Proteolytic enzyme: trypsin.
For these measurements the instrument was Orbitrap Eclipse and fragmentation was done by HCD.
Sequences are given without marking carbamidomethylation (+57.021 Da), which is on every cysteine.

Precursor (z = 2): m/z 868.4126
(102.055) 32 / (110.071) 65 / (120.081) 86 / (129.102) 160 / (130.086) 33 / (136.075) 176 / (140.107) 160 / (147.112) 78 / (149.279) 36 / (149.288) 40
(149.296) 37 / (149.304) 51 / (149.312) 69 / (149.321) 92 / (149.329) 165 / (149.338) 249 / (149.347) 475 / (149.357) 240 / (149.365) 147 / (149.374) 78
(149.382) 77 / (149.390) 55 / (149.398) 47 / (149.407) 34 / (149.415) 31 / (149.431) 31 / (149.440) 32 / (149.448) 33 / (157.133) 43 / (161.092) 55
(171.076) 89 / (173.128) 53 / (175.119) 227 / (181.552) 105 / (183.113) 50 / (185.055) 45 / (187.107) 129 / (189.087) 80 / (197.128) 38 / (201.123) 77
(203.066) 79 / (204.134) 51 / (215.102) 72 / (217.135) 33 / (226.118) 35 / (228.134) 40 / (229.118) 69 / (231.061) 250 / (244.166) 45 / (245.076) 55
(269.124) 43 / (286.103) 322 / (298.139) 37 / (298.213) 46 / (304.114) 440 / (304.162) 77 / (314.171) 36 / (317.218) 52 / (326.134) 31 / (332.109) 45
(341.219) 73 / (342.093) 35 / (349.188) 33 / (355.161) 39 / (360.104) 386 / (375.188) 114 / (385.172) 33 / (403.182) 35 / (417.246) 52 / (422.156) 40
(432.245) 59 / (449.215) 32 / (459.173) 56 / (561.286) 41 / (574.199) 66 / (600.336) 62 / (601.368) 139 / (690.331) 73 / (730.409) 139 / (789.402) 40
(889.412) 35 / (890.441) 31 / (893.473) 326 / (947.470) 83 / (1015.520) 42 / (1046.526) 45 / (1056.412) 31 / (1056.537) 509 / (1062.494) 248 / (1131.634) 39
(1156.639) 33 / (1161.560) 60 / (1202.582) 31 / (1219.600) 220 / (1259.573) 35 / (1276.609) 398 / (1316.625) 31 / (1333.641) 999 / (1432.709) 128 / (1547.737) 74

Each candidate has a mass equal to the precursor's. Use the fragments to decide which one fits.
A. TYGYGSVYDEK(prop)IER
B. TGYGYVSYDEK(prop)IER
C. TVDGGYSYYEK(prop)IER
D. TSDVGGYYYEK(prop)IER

D fits best.

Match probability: 90%
Explained peaks: y1 175.119; y2 304.162; y3 417.246; y4 601.368; y5 730.409; y6 893.473; y7 1056.537; y8 1219.600; y9 1276.609; y10 1333.641; y11 1432.709; y12 1547.737; b2 189.087; b3 304.114; b4 403.182; y8-NH3 1202.582; y10-NH3 1316.625; b2-H2O 171.076; b3-H2O 286.103; b4-H2O 385.172; a2 161.092; a4 375.188; SD-H2O internal 185.055; DV-CO internal 187.107; SD internal 203.066; DV internal 215.102; K(prop)I internal 298.213; EK(prop) internal 314.171; imm E 102.055; imm Y 136.075